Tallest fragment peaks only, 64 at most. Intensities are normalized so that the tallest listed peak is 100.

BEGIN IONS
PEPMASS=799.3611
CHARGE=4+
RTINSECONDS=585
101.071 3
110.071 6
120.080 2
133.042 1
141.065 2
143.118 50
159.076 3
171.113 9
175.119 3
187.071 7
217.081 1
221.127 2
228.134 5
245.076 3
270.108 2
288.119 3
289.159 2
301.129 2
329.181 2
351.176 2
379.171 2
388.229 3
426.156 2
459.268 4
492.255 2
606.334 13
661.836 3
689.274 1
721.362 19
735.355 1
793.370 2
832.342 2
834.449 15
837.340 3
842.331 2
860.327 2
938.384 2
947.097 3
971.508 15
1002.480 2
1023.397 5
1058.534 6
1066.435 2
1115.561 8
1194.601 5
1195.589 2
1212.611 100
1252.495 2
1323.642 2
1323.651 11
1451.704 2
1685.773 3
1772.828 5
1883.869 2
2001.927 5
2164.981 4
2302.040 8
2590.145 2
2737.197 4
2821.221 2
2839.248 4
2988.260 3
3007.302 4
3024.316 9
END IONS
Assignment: GIGETFC[Carbamidomethyl]QHYTQSTDEQPGSHIDFAVNR
Confidence: 0.99
Other contenders: none in contention
Monoisotopic mass: 3193.4159 Da
Precursor error: -0.2 ppm
Bonds covered: 21 of 27
Observed mass: 3193.415 Da
Matched peaks:
1212.611: y11
143.118: a2
721.362: y6
971.508: y8
834.449: y7
606.334: y5
3024.316: y26
171.113: b2
1115.561: y10
2302.040: y20
187.071: internal-GE
1058.534: y9
110.071: immonium H
1772.828: y16
2001.927: y18
228.134: b3
1194.601: y11-H2O
2737.197: y23
2164.981: y19
3007.302: y26-NH3
459.268: y4
288.119: internal-GET
175.119: y1
159.076: internal-GE-CO
388.229: y3
661.836: y12-H2O++
101.071: immonium Q
1685.773: y15
245.076: internal-DE
289.159: y2
1883.869: y17-NH3
1195.589: y11-NH3
2821.221: y24-NH3
1451.704: y13-H2O
270.108: internal-GET-H2O
379.171: internal-PGSH
1323.642: y12-NH3
2590.145: y22
120.080: immonium F
301.129: internal-HY
492.255: internal-PGSHI
426.156: internal-C[Carbamidomethyl]QH
735.355: y13++
217.081: internal-TD
133.042: immonium C(cam)

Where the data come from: Experimental condition: material: cells. The proteins had been digested by trypsin. Acquisition was done on Orbitrap Fusion Lumos.